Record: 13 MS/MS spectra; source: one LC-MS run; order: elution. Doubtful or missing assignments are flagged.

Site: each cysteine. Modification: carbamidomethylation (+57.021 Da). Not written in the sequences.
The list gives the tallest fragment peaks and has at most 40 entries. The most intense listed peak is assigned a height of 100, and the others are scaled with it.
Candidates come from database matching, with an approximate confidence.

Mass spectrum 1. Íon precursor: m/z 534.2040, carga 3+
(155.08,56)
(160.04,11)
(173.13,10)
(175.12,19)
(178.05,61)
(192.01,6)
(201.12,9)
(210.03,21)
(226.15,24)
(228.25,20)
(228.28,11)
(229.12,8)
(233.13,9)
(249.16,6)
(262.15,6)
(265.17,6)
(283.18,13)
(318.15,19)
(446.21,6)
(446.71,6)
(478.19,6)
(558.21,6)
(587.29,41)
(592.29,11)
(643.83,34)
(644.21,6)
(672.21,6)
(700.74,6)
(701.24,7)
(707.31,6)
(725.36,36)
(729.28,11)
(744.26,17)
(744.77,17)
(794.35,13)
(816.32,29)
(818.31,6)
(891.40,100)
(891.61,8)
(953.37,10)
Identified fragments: y(1) = 175.12; y(2) = 262.15; y(5) = 729.28; y(6) = 816.32; y(7) = 953.37; y(11)++ = 700.74; y(12)++ = 744.26; b(2) = 201.12; a(2) = 173.13; y(11)++ 13C = 701.24; y(12)++ 13C = 744.77
Leading candidate: ISGDDCHSCFCSR 0.99
PTMs: only the fixed ones
Molecular formula: C61H93N21O24S3
Monoisotopic mass: 1599.5864 Da
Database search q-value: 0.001

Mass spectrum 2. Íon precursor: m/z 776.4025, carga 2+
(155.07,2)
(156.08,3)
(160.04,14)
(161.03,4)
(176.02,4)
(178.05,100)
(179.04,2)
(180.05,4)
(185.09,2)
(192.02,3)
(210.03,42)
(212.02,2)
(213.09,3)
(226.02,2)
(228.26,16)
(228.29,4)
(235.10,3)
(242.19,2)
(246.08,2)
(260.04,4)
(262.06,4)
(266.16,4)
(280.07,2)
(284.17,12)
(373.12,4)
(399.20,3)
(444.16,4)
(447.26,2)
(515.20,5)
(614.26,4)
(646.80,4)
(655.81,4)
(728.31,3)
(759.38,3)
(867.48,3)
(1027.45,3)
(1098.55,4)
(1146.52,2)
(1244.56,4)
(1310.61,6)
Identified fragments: y(2) = 284.17; y(3) = 399.20; y(8) = 867.48; y(10) = 1098.55; y(12) = 1310.61; y(12)++ = 655.81; b(2) = 242.19; y(2)-H2O = 266.16; y(12)-H2O++ = 646.80
Leading candidate: LKPDCAAVNAIDHK 0.90
PTMs: only the fixed ones
Molecular formula: C66H110N20O21S
Monoisotopic mass: 1550.7875 Da
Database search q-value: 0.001

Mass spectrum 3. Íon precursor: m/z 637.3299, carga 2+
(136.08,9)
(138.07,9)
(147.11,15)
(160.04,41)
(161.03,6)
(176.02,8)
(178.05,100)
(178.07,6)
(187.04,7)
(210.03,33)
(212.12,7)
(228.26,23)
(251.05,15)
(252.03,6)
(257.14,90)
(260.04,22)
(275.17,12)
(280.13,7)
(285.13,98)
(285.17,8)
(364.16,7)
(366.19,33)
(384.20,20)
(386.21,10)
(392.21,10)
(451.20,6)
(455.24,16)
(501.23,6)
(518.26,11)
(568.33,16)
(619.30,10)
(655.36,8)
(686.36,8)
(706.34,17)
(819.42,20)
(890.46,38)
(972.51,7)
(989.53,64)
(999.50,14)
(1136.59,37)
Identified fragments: y(1) = 147.11; y(2) = 275.17; y(4) = 518.26; y(5) = 619.30; y(6) = 706.34; y(7) = 819.42; y(8) = 890.46; y(9) = 989.53; y(10) = 1136.59; b(2) = 285.13; b(3) = 384.20; b(4) = 455.24; b(5) = 568.33; b(6) = 655.36; b(9) = 999.50; y(3)-H2O = 386.21; y(4)-NH3 = 501.23; y(9)-NH3 = 972.51; b(3)-H2O = 366.19; a(2) = 257.14
Leading candidate: HFVALSTNEQK 0.99
PTMs: none
Molecular formula: C56H88N16O18
Monoisotopic mass: 1272.6463 Da
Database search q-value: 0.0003

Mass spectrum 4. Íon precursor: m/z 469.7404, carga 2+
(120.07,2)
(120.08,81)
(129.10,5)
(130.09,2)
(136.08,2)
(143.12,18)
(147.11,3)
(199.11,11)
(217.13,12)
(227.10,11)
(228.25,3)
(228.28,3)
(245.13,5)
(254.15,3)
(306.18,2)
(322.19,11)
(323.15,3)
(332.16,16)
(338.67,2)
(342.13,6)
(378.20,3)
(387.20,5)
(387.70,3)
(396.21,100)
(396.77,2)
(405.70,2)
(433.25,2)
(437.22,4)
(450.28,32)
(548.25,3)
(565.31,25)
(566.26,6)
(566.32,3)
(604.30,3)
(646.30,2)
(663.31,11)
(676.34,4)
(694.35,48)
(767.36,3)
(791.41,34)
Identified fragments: y(1) = 147.11; y(3) = 450.28; y(4) = 565.31; y(5) = 694.35; y(6) = 791.41; y(6)++ = 396.21; b(2) = 245.13; y(1)-H2O = 129.10; y(1)-NH3 = 130.09; y(3)-NH3 = 433.25; y(5)-H2O = 676.34; y(5)-H2O++ = 338.67; y(6)-H2O++ = 387.20; y(6)-NH3++ = 387.70; a(2) = 217.13; int PE-CO = 199.11; int PE = 227.10; int PED = 342.13; imm(F) = 120.08
Leading candidate: FPEDFRK 0.99
PTMs: none
Molecular formula: C44H63N11O12
Monoisotopic mass: 937.4658 Da
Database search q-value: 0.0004

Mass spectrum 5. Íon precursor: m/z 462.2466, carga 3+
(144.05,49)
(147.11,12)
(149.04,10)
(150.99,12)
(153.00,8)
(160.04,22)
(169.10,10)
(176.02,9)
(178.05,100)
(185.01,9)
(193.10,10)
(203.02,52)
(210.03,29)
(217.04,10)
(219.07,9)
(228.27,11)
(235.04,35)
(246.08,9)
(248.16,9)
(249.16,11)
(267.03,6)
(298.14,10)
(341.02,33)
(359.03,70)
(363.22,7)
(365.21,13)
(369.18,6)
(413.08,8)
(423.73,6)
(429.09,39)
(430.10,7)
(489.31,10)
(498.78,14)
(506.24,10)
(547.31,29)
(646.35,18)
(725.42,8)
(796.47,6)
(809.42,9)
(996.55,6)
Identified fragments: y(1) = 147.11; y(2) = 248.16; y(4) = 489.31; y(6)++ = 363.22; y(7) = 796.47; y(9) = 996.55; y(9)++ = 498.78; y(10)++ = 547.31; y(10)+++ = 365.21
Leading candidate: AGYPAEAHVIQTK 0.90
PTMs: none
Molecular formula: C62H97N17O19
Monoisotopic mass: 1383.7147 Da
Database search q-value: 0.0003

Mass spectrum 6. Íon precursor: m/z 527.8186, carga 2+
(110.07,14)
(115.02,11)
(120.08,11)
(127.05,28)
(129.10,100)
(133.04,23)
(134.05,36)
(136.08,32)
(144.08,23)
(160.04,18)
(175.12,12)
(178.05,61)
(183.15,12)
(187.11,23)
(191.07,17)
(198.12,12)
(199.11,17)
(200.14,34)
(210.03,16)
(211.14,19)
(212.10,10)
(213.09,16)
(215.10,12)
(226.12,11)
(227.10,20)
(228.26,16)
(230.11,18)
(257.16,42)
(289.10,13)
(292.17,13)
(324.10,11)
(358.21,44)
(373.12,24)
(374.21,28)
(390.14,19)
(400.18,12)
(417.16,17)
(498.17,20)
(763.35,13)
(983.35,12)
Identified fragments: y(4) = 358.21; y(1)-H2O = 129.10; y(2)-NH3 = 187.11; b(2)-NH3 = 226.12
Leading candidate: NKLELVPGGK 0.60; something unlisted 0.40

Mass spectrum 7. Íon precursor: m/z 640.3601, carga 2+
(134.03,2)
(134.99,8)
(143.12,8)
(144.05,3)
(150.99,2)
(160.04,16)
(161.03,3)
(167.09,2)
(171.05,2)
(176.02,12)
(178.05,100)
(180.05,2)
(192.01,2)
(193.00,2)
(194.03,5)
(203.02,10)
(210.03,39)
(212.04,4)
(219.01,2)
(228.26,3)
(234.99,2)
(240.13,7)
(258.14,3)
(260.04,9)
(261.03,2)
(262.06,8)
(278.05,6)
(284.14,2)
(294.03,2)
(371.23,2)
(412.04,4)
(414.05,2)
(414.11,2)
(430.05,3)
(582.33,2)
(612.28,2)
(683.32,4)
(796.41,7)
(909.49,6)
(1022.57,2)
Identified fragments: y(6) = 683.32; y(7) = 796.41; y(8) = 909.49; y(9) = 1022.57; b(3) = 258.14; b(4) = 371.23; b(3)-H2O = 240.13
Leading candidate: GTVIIIANHGER 0.90
PTMs: none
Molecular formula: C55H94N18O17
Monoisotopic mass: 1278.7044 Da
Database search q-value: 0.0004

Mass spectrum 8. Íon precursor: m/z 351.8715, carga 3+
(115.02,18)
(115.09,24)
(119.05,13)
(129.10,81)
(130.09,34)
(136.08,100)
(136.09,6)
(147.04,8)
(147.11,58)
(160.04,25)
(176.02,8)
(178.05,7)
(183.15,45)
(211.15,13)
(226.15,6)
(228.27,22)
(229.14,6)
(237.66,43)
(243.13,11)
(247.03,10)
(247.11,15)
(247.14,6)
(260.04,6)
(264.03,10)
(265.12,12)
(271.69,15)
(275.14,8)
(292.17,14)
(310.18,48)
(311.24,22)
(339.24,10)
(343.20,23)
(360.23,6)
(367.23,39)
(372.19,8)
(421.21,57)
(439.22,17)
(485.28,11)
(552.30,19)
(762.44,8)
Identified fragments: y(1) = 147.11; y(2) = 310.18; y(3) = 439.22; y(4) = 552.30; y(6) = 762.44; b(2) = 292.17; y(1)-H2O = 129.10; y(1)-NH3 = 130.09; y(3)-H2O = 421.21; b(2)-NH3 = 275.14; b(3)-NH3 = 372.19; b(4)-NH3 = 485.28; int PI-CO = 183.15; int PI = 211.15; int KP = 226.15; int LE = 243.13; int KPI = 339.24; imm(Y) = 136.08
Leading candidate: YKPILEYK 0.99
PTMs: none
Molecular formula: C52H80N10O13
Monoisotopic mass: 1052.5906 Da
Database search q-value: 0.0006

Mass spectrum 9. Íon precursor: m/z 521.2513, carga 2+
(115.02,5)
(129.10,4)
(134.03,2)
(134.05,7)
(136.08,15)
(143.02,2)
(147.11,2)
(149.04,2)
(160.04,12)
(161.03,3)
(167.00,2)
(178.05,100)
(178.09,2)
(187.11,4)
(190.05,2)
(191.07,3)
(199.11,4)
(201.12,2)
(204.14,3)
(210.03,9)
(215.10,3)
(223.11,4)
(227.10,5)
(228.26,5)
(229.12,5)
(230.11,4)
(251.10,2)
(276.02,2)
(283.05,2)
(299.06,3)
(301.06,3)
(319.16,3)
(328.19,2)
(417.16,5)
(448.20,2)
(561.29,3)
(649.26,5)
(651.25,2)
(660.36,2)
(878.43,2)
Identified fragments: y(1) = 147.11; y(2) = 204.14; y(3) = 319.16; y(4) = 448.20; y(5) = 561.29; y(6) = 660.36; y(8) = 878.43; b(2) = 251.10; y(1)-H2O = 129.10; y(2)-NH3 = 187.11; a(2) = 223.11; imm(Y) = 136.08
Leading candidate: YSMVIEDGK 0.99
PTMs: none
Molecular formula: C45H72N10O16S
Monoisotopic mass: 1040.4848 Da
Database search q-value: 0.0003

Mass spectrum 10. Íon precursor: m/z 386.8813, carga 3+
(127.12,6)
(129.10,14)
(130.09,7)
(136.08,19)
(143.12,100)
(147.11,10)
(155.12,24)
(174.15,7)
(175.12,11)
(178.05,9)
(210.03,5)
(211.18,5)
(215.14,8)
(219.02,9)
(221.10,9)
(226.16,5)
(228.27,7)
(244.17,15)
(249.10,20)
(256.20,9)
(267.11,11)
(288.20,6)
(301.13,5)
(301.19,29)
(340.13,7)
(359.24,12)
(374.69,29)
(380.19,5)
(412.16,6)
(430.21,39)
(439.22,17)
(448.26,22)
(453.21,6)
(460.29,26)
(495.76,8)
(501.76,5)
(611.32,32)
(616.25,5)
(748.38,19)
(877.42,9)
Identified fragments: y(1) = 175.12; y(2) = 288.20; y(3) = 359.24; y(4) = 460.29; b(4) = 453.21
Leading candidate: ISHDFVTALR 0.90
PTMs: none
Molecular formula: C52H83N15O15
Monoisotopic mass: 1157.6193 Da
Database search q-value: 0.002

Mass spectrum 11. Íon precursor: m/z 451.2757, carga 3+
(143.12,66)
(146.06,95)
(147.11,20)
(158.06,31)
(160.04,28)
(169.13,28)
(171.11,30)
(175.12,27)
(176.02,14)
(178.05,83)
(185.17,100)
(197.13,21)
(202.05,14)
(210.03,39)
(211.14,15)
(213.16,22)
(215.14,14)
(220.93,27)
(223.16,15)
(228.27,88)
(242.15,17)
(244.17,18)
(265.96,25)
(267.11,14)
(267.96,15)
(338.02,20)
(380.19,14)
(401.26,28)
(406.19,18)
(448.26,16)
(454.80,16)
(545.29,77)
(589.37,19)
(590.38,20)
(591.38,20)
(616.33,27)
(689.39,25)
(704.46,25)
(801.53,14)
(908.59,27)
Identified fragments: y(1) = 147.11; y(2) = 244.17; y(8) = 908.59; y(8)++ = 454.80; b(2) = 171.11; a(2) = 143.12
Leading candidate: AVLCPVLQVKPK 0.90
PTMs: only the fixed ones
Molecular formula: C62H110N16O15S
Monoisotopic mass: 1350.8057 Da
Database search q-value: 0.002

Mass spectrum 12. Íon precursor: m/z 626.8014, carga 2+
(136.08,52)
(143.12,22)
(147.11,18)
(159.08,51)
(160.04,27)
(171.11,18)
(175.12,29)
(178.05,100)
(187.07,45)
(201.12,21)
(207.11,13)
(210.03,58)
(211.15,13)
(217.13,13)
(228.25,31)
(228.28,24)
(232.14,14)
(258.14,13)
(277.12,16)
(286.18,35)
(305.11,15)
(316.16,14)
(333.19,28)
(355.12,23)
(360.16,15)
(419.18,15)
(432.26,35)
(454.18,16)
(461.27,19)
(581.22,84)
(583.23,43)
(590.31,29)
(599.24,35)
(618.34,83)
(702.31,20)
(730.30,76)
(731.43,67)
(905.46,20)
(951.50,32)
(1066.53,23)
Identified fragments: y(1) = 175.12; y(2) = 232.14; y(3) = 333.19; y(4) = 432.26; y(5) = 618.34; y(6) = 731.43; y(8) = 951.50; y(9) = 1066.53; b(2) = 187.07; y(3)-NH3 = 316.16; a(2) = 159.08; int VTG = 258.14; imm(Y) = 136.08
Leading candidate: DADGYLWVTGR 0.99
PTMs: none
Molecular formula: C56H81N15O18
Monoisotopic mass: 1251.5884 Da
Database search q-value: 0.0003

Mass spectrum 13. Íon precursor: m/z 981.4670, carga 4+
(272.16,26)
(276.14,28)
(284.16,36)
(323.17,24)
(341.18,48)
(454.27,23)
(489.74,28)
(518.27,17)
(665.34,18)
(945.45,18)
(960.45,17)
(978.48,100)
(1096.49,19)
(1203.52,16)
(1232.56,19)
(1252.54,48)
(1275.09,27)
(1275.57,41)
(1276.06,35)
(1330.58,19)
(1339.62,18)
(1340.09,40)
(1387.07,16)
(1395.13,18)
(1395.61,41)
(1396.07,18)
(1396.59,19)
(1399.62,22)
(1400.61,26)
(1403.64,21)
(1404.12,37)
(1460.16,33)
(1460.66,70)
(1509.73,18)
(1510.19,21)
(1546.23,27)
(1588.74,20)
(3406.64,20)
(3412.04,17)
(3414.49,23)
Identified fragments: y(4) = 518.27; y(5) = 665.34; y(8) = 978.48; y(8)++ = 489.74; y(11) = 1252.54; y(12) = 1399.62; y(25)++ = 1403.64; y(26)++ = 1460.16; y(29)++ = 1588.74; b(3) = 272.16; y(8)-H2O = 960.45; y(24)-H2O++ = 1330.58; b(4)-H2O = 341.18; b(5)-H2O = 454.27; y(12) 13C = 1400.61; y(26)++ 13C = 1460.66
Leading candidate: AVTSLFQSAVIQESGSTTHHEVDVFGGCPTDFSFHK 0.90
PTMs: only the fixed ones
Molecular formula: C173H256N46O57S
Monoisotopic mass: 3921.8268 Da
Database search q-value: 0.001

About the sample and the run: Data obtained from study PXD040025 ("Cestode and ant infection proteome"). The sample analysed here came from Temnothorax nylanderi. Digestion protease: trypsin. Acquisition: HCD on Q Exactive HF.